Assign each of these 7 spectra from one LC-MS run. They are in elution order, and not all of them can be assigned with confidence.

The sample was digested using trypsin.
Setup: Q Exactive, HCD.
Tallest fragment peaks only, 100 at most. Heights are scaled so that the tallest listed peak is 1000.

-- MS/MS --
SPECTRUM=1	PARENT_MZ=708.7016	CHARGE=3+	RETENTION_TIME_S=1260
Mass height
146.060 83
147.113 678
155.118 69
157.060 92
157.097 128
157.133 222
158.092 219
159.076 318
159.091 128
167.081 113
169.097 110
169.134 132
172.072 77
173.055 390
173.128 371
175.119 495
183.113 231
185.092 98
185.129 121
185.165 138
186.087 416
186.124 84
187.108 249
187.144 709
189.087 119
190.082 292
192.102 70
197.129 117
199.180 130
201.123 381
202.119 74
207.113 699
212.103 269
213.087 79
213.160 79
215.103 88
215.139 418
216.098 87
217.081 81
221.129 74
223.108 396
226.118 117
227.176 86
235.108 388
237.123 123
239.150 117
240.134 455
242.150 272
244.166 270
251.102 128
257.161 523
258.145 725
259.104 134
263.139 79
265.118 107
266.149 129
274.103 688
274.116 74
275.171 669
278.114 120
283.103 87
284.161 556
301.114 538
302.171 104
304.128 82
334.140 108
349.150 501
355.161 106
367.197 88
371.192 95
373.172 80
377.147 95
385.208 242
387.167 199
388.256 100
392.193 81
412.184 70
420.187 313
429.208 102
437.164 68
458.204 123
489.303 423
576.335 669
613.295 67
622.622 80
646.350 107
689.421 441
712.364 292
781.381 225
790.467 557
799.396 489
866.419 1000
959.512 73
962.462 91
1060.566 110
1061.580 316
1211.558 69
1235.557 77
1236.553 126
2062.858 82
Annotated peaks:
  147.11 y1 +K
  275.17 y2 +Q
  388.26 y3 +I
  489.30 y4 +T
  576.34 y5 +S
  689.42 y6 +I
  790.47 y7 +T
  1061.58 y10 +GDV
  173.06 b2 +N[Deamidated]G
  301.11 b3 +Q
  429.21 b4 +K
  613.30 b6 +PS
  712.36 b7 +V
  799.40 b8 +S
  962.46 b9 +Y
  1235.56 b12 +TGD
  257.16 y2-H2O
  258.15 y2-NH3
  283.10 b3-H2O
  412.18 b4-NH3
  781.38 b8-H2O
  266.15 int PSV-H2O
  274.10 int TGD
  284.16 int PSV
  302.17 int TIS
  371.19 int PSVS
  373.17 int TGDV
  437.16 int YTGD
Call: N[Deamidated]GQKPSVSYTGDVTISTIQK
Assignment confidence: 95%
Modified residues: deamidation on N1
Explained intensity: 40%

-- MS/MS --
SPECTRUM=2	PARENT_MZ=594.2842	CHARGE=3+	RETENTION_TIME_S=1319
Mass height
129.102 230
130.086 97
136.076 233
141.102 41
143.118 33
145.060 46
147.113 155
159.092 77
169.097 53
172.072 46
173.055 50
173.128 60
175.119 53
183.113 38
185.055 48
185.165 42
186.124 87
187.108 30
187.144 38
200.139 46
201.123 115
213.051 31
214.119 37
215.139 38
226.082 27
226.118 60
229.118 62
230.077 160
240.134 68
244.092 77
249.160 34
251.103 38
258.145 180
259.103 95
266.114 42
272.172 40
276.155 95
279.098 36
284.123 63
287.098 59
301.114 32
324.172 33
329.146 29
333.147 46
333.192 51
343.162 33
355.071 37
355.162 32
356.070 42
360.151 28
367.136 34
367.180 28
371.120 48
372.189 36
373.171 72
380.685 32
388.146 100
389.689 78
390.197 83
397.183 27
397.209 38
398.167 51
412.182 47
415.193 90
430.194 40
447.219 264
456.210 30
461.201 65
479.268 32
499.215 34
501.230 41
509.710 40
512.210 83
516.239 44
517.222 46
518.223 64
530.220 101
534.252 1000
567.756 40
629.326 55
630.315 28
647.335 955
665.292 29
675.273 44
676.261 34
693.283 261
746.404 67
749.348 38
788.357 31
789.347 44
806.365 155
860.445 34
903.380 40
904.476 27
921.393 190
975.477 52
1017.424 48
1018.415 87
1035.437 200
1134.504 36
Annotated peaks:
  147.11 y1 +K
  276.16 y2 +E
  390.20 y3 +N
  447.22 y4 +G
  534.25 y5 +S
  647.34 y6 +I
  324.17 y6++
  746.40 y7 +V
  860.45 y8 +N
  975.48 y9 +D
  173.06 b2 +N[Deamidated]G
  287.10 b3 +N
  415.19 b4 +K
  530.22 b5 +D
  693.28 b6 +Y
  806.37 b7 +L
  921.39 b8 +D
  461.20 b8++
  1035.44 b9 +N
  518.22 b9++
  1134.50 b10 +V
  567.76 b10++
  129.10 y1-H2O
  130.09 y1-NH3
  258.15 y2-H2O
  372.19 y3-H2O
  373.17 y3-NH3
  430.19 y4-NH3
  516.24 y5-H2O
  517.22 y5-NH3
  629.33 y6-H2O
  397.18 b4-H2O
  398.17 b4-NH3
  512.21 b5-H2O
  675.27 b6-H2O
  676.26 b6-NH3
  788.36 b7-H2O
  789.35 b7-NH3
  903.38 b8-H2O
  1017.42 b9-H2O
  1018.42 b9-NH3
  509.71 b9-NH3++
  145.06 a2
  259.10 a3
  665.29 a6
  172.07 int GN
  173.13 int IS-CO
  183.11 int IS-H2O
  186.12 int NV-CO
  201.12 int IS
  214.12 int NV
  226.08 int NE-H2O
  229.12 int LD
  230.08 int DN
  244.09 int NE
  251.10 int DY-CO
  279.10 int DY
  301.11 int GNE
  329.15 int DNV
  343.16 int LDN
  388.15 int SGNE
  136.08 Y immonium
Call: N[Deamidated]GNKDYLDNVISGNEK
Assignment confidence: 95%
Modified residues: deamidation on N1
Explained intensity: 81%

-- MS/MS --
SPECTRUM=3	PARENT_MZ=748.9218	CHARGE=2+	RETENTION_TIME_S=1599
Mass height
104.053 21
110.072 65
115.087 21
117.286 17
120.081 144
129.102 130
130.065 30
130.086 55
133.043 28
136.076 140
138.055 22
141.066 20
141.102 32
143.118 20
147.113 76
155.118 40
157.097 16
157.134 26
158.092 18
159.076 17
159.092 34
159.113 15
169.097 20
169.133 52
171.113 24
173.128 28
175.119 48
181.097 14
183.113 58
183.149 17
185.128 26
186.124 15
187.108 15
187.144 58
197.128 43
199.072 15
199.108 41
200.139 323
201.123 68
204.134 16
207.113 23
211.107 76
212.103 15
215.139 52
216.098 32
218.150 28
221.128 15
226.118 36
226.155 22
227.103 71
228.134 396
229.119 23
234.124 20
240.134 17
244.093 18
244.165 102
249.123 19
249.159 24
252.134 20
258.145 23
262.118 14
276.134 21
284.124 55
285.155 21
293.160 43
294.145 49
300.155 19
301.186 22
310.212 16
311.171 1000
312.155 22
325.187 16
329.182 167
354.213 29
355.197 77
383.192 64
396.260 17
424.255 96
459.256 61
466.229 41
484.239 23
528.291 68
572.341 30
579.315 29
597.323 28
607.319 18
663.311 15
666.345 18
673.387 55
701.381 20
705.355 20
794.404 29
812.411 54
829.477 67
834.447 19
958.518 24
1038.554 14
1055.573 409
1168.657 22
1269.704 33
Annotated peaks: no ion series assigned
Call: unassigned

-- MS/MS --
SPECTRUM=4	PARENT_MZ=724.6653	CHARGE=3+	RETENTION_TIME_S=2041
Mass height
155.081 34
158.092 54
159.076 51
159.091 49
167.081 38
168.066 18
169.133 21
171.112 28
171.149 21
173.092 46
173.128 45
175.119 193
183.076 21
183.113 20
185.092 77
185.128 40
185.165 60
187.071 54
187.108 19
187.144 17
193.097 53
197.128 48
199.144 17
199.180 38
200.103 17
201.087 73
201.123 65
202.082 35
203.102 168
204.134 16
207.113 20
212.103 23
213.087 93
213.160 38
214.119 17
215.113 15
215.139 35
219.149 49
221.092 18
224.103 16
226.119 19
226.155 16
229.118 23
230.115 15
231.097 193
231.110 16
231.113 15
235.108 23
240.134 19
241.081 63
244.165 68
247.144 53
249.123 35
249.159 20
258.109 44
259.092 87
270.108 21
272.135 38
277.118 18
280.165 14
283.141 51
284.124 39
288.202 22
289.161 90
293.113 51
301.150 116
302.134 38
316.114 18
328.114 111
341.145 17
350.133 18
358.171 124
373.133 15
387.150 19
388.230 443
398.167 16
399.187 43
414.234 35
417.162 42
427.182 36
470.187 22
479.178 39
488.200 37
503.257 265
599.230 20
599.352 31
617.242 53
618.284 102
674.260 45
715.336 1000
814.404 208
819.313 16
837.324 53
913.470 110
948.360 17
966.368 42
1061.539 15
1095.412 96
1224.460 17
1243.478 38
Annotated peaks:
  175.12 y1 +R
  289.16 y3 +GG
  231.10 b2 +TE
  302.13 b3 +A
  417.16 b4 +D
  488.20 b5 +A
  617.24 b6 +E
  674.26 b7 +G
  837.32 b8 +Y
  966.37 b9 +E
  1095.41 b10 +E
  158.09 y1-NH3
  215.11 y2-NH3
  272.14 y3-NH3
  213.09 b2-H2O
  284.12 b3-H2O
  470.19 b5-H2O
  599.23 b6-H2O
  819.31 b8-H2O
  948.36 b9-H2O
  1224.46 b11-H2O
  203.10 a2
  258.11 int ADA
  316.11 int EAD
  328.11 int PDD
  350.13 int EGY
  373.13 int DAEG
  387.15 int EADA
  427.18 int VPDD
  479.18 int EGYE
Call: TEADAEGYEEFVVPDDIGGR as its M+3 isotope
Assignment confidence: 99%
Modified residues: none
Explained intensity: 27%

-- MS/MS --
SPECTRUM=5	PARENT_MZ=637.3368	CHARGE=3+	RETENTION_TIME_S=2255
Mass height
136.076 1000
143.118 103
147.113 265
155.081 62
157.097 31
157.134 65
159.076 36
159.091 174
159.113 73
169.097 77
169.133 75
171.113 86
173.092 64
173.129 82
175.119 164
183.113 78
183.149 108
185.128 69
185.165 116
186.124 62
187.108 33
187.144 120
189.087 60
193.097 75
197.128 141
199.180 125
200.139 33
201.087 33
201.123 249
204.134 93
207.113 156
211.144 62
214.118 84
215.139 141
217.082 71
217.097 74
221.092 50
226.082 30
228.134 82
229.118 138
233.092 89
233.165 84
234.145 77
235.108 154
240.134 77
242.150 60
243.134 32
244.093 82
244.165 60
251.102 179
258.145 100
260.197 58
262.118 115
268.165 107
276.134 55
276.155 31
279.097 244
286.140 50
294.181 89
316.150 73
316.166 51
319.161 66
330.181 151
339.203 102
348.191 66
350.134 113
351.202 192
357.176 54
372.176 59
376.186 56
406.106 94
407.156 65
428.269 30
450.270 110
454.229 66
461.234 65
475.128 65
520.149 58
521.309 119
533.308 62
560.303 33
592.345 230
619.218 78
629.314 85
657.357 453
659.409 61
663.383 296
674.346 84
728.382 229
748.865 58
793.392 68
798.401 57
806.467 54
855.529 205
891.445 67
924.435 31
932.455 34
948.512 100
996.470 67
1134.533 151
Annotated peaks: no ion series assigned
Call: no reliable match

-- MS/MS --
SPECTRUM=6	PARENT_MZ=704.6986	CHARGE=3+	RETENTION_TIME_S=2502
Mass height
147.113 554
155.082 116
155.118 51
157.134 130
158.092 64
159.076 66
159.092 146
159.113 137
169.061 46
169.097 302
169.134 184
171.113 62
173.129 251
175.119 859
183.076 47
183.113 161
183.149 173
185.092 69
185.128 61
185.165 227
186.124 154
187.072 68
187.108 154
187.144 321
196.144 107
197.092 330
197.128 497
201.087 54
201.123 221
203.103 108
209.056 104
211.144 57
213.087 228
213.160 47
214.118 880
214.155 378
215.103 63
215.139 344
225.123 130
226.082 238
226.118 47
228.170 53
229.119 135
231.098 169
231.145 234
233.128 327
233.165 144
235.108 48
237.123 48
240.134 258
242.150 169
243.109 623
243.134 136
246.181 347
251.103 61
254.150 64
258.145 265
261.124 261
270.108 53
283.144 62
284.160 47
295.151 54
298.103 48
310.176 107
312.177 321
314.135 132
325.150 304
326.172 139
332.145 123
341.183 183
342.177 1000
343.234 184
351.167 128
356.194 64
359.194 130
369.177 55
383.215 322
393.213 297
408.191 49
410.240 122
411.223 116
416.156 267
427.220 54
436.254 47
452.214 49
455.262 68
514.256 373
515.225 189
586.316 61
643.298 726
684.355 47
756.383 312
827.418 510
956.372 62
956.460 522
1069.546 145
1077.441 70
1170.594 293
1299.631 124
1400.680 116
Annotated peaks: no ion series assigned
Call: no reliable match

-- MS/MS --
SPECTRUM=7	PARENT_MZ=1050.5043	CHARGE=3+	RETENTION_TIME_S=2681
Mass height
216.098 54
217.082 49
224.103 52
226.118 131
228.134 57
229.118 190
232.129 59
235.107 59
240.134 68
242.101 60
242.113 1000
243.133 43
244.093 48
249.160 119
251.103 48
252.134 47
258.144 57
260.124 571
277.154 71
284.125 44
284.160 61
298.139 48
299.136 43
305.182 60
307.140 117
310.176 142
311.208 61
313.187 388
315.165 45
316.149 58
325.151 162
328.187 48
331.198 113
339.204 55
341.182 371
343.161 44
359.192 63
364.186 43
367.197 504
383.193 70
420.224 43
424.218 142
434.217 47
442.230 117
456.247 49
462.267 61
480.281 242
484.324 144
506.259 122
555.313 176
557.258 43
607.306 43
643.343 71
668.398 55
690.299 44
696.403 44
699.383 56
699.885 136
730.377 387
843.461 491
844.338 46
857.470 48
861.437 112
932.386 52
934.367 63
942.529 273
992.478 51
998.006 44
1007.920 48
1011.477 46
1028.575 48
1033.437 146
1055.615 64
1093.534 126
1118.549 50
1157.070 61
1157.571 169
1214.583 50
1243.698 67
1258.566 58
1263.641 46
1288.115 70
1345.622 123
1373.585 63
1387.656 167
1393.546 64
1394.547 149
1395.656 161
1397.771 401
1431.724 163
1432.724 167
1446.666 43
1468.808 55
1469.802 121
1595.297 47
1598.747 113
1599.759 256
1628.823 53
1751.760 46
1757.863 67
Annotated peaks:
  310.18 y2 +YK
  367.20 y3 +G
  480.28 y4 +I
  643.34 y5 +Y
  730.38 y6 +S
  843.46 y7 +I
  942.53 y8 +V
  1055.62 y9 +L
  1243.70 y11 +ST
  1397.77 y13 +PG
  699.38 y13++
  1468.81 y14 +A
  1628.82 y15 +C[Carbamidomethyl]
  1757.86 y16 +E
  1157.07 y21++
  1214.58 y22++ +D
  1288.12 y23++ +F
  1345.62 y24++ +D
  260.12 b3 +TGT
  359.19 b4 +V
  1387.66 y25-NH3++
  242.11 b3-H2O
  341.18 b4-H2O
  442.23 b5-H2O
  557.26 b6-H2O
  232.13 a3
  331.20 a4
  217.08 int TD
  226.12 int APG
  229.12 int VE
  240.13 int GTV-H2O
  249.16 int YI-CO
  251.10 int SY
  258.14 int GTV
  277.15 int YI
  298.14 int VTD-H2O
  316.15 int VTD
  343.16 int PGST
  364.19 int ISY
  456.25 int PGSTL
  555.31 int PGSTLV
Call: TGTVTDFDGN[Deamidated]FHVEC[Carbamidomethyl]APGSTLVISYIGYK
Assignment confidence: 75%
Lower-ranked matches: TGTVTDFDGNFHVEC[Carbamidomethyl]APGSTLVISYIGYK as its M+1 isotope (5%)
A deamidated peptide is hard to tell from a heavier isotope of the unmodified one.